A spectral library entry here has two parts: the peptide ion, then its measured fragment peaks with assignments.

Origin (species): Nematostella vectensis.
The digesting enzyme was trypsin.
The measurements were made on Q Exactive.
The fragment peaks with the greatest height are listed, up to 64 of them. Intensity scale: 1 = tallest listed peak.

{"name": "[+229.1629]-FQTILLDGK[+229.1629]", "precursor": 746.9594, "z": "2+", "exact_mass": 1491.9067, "mz": [100.112, 101.071, 102.055, 110.071, 120.080, 132.081, 136.075, 143.093, 156.578, 158.136, 159.091, 169.134, 175.118, 175.156, 176.159, 188.159, 229.012, 230.169, 240.570, 247.195, 248.179, 261.493, 315.258, 343.252, 349.243, 351.198, 352.875, 376.274, 377.237, 433.295, 460.276, 473.329, 477.300, 487.734, 489.359, 505.295, 548.321, 555.332, 561.296, 606.341, 628.024, 661.406, 681.382, 701.367, 719.425, 750.417, 774.490, 823.204, 832.509, 864.985, 887.567, 945.595, 951.812, 988.624, 1023.519, 1060.615, 1116.675, 1150.645, 1230.726, 1263.750, 1334.767, 1335.775, 1337.789, 1474.886], "intensity": [0.03, 0.06, 0.03, 0.37, 0.11, 0.03, 0.18, 0.04, 0.03, 0.03, 0.11, 0.03, 0.08, 0.04, 0.09, 0.12, 0.03, 1.00, 0.03, 0.03, 0.31, 0.03, 0.07, 0.07, 0.06, 0.03, 0.03, 0.30, 0.12, 0.40, 0.03, 0.05, 0.04, 0.03, 0.04, 0.08, 0.07, 0.03, 0.03, 0.10, 0.03, 0.06, 0.04, 0.06, 0.16, 0.03, 0.10, 0.04, 0.05, 0.04, 0.06, 0.05, 0.03, 0.03, 0.04, 0.13, 0.04, 0.04, 0.05, 0.05, 0.08, 0.23, 0.06, 0.04], "ann": ["", "immonium Q", "", "", "immonium F", "", "", "", "", "", "", "", "", "", "", "", "", "intact tag", "", "", "", "", "", "", "a1", "", "", "y1", "b1", "y2", "", "", "a2", "", "", "b2", "y3", "", "", "b3", "", "y4", "", "", "b4", "", "y5", "", "b5", "", "y6", "b6", "", "y7", "", "b7", "y8", "", "", "", "", "", "", ""]}
Reliability: 0.99

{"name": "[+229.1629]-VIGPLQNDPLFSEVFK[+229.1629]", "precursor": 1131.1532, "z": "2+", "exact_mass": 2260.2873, "mz": [100.102, 101.071, 120.081, 123.117, 155.081, 158.134, 176.159, 183.149, 188.159, 202.107, 211.144, 229.166, 230.170, 268.165, 301.243, 328.235, 328.254, 329.238, 339.202, 358.135, 358.211, 376.275, 396.224, 414.327, 442.322, 499.343, 523.343, 551.245, 568.271, 574.284, 596.395, 622.411, 625.292, 681.484, 709.479, 726.505, 738.375, 751.453, 809.542, 837.538, 838.479, 951.581, 967.536, 985.553, 1049.581, 1066.606, 1098.636, 1122.647, 1163.657, 1177.683, 1195.690, 1276.746, 1310.715, 1424.772, 1553.821, 1639.880, 1739.954, 1763.956, 1819.969, 1820.977, 1934.057, 2104.158, 2105.163, 2245.263], "intensity": [0.03, 0.02, 0.05, 0.04, 0.04, 0.02, 0.13, 0.09, 0.08, 0.07, 0.07, 0.03, 1.00, 0.04, 0.46, 0.02, 0.04, 0.95, 0.04, 0.04, 0.03, 0.39, 0.03, 0.10, 0.56, 0.34, 0.33, 0.04, 0.07, 0.03, 0.03, 0.22, 0.05, 0.11, 0.12, 0.04, 0.04, 0.08, 0.03, 0.10, 0.18, 0.06, 0.04, 0.11, 0.03, 0.41, 0.03, 0.05, 0.04, 0.03, 0.51, 0.04, 0.06, 0.07, 0.05, 0.03, 0.03, 0.05, 0.04, 0.12, 0.06, 0.04, 0.10, 0.11], "ann": ["", "immonium Q", "immonium F", "", "int(GP)", "", "", "int(PL-CO)", "", "", "int(PL)", "", "intact tag", "int(IGP)", "a1", "", "", "b1", "int(PLQ)", "int(QND)", "int(PLF)", "y1", "int(GPLQ)", "a2", "b2", "b3", "y2", "", "int(PLQND)", "int(PLFSE)", "b4", "y3", "", "a5", "b5", "", "", "y4", "a6", "b6", "y5", "b7", "y6-H2O", "y6", "b8-NH3", "b8", "y7", "", "b9", "y8-H2O", "y8", "b10", "y9", "", "", "b13", "", "", "y14", "", "", "", "", ""]}
Reliability: 0.99

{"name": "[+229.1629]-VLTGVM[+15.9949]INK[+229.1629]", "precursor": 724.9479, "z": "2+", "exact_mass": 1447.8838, "mz": [110.071, 133.085, 136.075, 158.135, 175.118, 176.159, 188.159, 230.169, 248.179, 301.242, 320.224, 329.237, 376.274, 414.327, 442.320, 490.316, 499.342, 527.338, 543.368, 560.356, 600.389, 603.400, 657.425, 664.915, 670.929, 671.462, 686.437, 699.457, 717.433, 750.435, 782.494, 785.505, 841.569, 842.524, 846.494, 858.529, 895.578, 906.521, 943.573, 1007.573, 1009.619, 1056.656, 1120.662, 1155.724, 1226.759, 1227.757, 1290.752, 1291.757, 1366.875, 1384.885], "intensity": [0.03, 0.01, 0.01, 0.01, 0.02, 0.04, 0.03, 0.34, 0.03, 0.13, 0.01, 0.20, 0.08, 0.01, 0.11, 0.07, 0.01, 0.01, 0.05, 0.01, 0.06, 0.04, 0.02, 0.02, 0.02, 0.09, 0.07, 0.07, 0.04, 0.01, 0.04, 0.01, 0.02, 0.06, 0.01, 0.01, 0.02, 0.01, 0.08, 0.01, 0.01, 0.10, 0.02, 0.02, 0.06, 0.17, 0.01, 0.04, 0.04, 1.00], "ann": ["", "", "", "", "", "", "", "intact tag", "", "a1", "", "b1", "y1", "a2", "b2", "y2", "", "", "b3", "", "b4", "y3", "", "", "", "a5", "y4-CH4SO", "b5", "", "y4", "b6-CH4SO", "y5-CH4SO", "", "y6-CH4SO", "b6", "", "b7-CH4SO", "y6", "y7-CH4SO", "y7", "b8-CH4SO", "y8-CH4SO", "y8", "", "", "", "", "", "", ""]}
Reliability: 0.99

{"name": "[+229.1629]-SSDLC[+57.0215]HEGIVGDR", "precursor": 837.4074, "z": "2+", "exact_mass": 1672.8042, "mz": [110.071, 112.087, 113.071, 116.070, 157.108, 158.135, 175.118, 176.159, 188.159, 230.169, 289.206, 290.145, 317.201, 330.139, 347.166, 376.238, 404.233, 421.259, 429.208, 446.234, 447.275, 451.222, 515.743, 519.259, 559.317, 591.790, 597.243, 616.338, 632.343, 701.363, 745.381, 764.378, 791.901, 792.372, 822.400, 882.439, 901.436, 929.431, 981.442, 1025.439, 1030.479, 1042.468, 1058.473, 1071.449, 1097.484, 1115.494, 1155.554, 1170.519, 1200.583, 1228.578, 1270.578, 1299.649, 1327.646, 1342.566, 1357.612, 1444.643, 1456.649, 1480.646, 1498.662, 1499.690, 1515.679, 1516.679, 1613.772, 1655.794], "intensity": [0.18, 0.08, 0.04, 0.04, 0.03, 0.13, 1.00, 0.14, 0.08, 0.42, 0.10, 0.03, 0.17, 0.06, 0.11, 0.04, 0.07, 0.03, 0.06, 0.10, 0.05, 0.04, 0.04, 0.84, 0.03, 0.04, 0.03, 0.45, 0.16, 0.04, 0.12, 0.10, 0.09, 0.27, 0.05, 0.18, 0.07, 0.25, 0.03, 0.03, 0.05, 0.17, 0.45, 0.03, 0.04, 0.84, 0.52, 0.03, 0.34, 0.35, 0.07, 0.03, 0.15, 0.08, 0.13, 0.15, 0.03, 0.03, 0.16, 0.30, 0.25, 0.85, 0.10, 0.31], "ann": ["immonium H", "immonium R-NH3", "", "", "y1-H2O", "", "y1", "", "", "intact tag", "a1", "y2", "b1", "y3-NH3", "y3", "a2", "b2", "", "y4-NH3", "y4", "", "", "", "b3", "y5", "", "", "y6", "b4", "", "y7", "a5", "", "b5", "", "y8", "a6", "b6", "", "y9-NH3", "a7", "y9", "b7", "", "b8-H2O", "b8", "y10", "", "a9", "b9", "y11", "a10", "b10", "", "y12", "", "", "", "", "b12", "", "", "", ""]}
Reliability: 0.99